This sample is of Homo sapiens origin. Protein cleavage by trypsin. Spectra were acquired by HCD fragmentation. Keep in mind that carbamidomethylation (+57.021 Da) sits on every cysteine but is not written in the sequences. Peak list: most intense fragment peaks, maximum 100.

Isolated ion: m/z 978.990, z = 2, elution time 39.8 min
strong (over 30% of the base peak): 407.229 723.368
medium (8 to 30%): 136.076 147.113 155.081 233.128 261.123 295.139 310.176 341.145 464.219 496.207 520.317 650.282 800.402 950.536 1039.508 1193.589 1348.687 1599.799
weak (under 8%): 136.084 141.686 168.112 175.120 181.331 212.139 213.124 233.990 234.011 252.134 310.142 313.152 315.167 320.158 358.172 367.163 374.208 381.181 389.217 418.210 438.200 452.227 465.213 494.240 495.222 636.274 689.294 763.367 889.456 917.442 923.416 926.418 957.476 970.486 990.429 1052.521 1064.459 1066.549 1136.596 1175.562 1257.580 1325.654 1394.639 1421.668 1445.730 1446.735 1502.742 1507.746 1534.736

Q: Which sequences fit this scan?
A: [Carbamyl]-KGEPGPPDADGPLYLPYK
Confidence: secure, 99%

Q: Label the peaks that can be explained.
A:
* 147.11 = y1+
* 310.18 = y2+
* 407.23 = y3+
* 520.32 = y4+
* 950.54 = y8+
* 1136.60 = y10+
* 1348.69 = y12+
* 1445.73 = y13+
* 723.37 = y13++
* 1502.74 = y14+
* 1599.80 = y15+
* 800.40 = y15++
* 358.17 = b3+
* 1064.46 = b11+
* 389.22 = y3-H2O+
* 341.15 = b3-NH3+
* 438.20 = b4-NH3+
* 494.24 = b5-H2O+
* 495.22 = b5-NH3+
* 1257.58 = b13-NH3+
* 970.49 = precursor-NH3++
* 155.08 = internal PG
* 233.13 = internal PY-CO
* 252.13 = internal PGP
* 261.12 = internal PY
* 310.14 = internal PPD
* 367.16 = internal GPPD
* 374.21 = internal PLY
* 496.21 = internal PPDAD
* 136.08 = imm(Y)
* 1446.74 = y13+ isotope

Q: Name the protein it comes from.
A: Ribosome-binding protein 1 (RRBP1, Q9P2E9), residues 634 to 651.

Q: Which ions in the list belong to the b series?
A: b3 and b11.